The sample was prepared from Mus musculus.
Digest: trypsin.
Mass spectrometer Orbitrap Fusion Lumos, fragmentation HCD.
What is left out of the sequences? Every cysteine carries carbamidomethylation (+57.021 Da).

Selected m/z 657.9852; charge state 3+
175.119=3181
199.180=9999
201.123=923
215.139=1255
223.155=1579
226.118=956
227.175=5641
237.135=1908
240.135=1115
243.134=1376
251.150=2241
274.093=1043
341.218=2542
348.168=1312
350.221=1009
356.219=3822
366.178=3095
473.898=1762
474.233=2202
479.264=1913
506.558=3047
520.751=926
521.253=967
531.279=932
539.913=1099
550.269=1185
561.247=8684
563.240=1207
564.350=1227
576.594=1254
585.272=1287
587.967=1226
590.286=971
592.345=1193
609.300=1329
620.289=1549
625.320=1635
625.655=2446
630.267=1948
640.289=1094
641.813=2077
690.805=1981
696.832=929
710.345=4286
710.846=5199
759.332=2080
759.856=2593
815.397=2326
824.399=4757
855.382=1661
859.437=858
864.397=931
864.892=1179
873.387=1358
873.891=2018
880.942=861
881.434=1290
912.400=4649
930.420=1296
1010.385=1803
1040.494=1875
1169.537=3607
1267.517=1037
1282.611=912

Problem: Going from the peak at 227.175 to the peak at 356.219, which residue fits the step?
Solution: It works out to 129.044, which fits glutamate (E) (residue mass 129.043).

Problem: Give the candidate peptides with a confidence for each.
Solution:
1. IIEVHIEKGPQS[Phospho]PCER	very high

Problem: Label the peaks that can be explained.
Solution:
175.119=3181 y1
199.180=9999 a2
201.123=923 ?
215.139=1255 int. IE-CO
223.155=1579 int. HI-CO
226.118=956 int. PQ
227.175=5641 b2
237.135=1908 int. VH
240.135=1115 ?
243.134=1376 int. IE
251.150=2241 int. HI
274.093=1043 ?
341.218=2542 ?
348.168=1312 int. EVH-H2O
350.221=1009 int. VHI
356.219=3822 b3
366.178=3095 int. EVH
473.898=1762 ?
474.233=2202 ?
479.264=1913 int. IEVH
506.558=3047 ?
520.751=926 y9-H3PO4++
521.253=967 y9-H3PO4++ M+1
531.279=932 ?
539.913=1099 ?
550.269=1185 ?
561.247=8684 y4
563.240=1207 ?
564.350=1227 a5
576.594=1254 ?
585.272=1287 y10-H3PO4++
587.967=1226 ?
590.286=971 ?
592.345=1193 b5
609.300=1329 ?
620.289=1549 y15+++
625.320=1635 precursor-H3PO4+++
625.655=2446 precursor-H3PO4+++ M+1
630.267=1948 y5-H3PO4
640.289=1094 ?
641.813=2077 y11-H3PO4++
690.805=1981 y11++
696.832=929 ?
710.345=4286 y12-H3PO4++
710.846=5199 y12-H3PO4++ M+1
759.332=2080 y12++
759.856=2593 ?
815.397=2326 ?
824.399=4757 y14-H3PO4++
855.382=1661 y7-H3PO4
859.437=858 ?
864.397=931 ?
864.892=1179 ?
873.387=1358 y14++
873.891=2018 y14++ M+1
880.942=861 y15-H3PO4++
881.434=1290 ?
912.400=4649 y8-H3PO4
930.420=1296 ?
1010.385=1803 y8
1040.494=1875 y9-H3PO4
1169.537=3607 y10-H3PO4
1267.517=1037 y10
1282.611=912 y11-H3PO4